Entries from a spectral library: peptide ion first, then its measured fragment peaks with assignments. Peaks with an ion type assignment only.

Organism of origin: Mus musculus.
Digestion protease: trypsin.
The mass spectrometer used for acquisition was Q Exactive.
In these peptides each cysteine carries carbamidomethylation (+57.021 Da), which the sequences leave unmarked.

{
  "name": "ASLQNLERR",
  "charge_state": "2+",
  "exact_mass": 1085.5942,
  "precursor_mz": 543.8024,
  "moz": [912.490,798.424,687.385,670.363,627.348,556.316,534.802,508.286,464.766,456.255,443.236,408.228,400.218,331.220,254.149,244.165,175.119,159.076,158.092,131.081,112.087,102.055,101.071],
  "intensity": [188,270,98,329,82,78,265,102,153,98,145,99,116,425,214,79,1000,205,83,117,260,108,203],
  "annotation": ["b8","y6-NH3","y5","y5-NH3","b6","y4-NH3","precursor-H2O^2","y8^2","y7^2","y7-NH3^2","y3-NH3","y6^2","b4","y2","b3-H2O","a3","y1","b2","y1-NH3","a2","imm R-NH3","imm E","imm Q"]
}
Confidence in the match: very high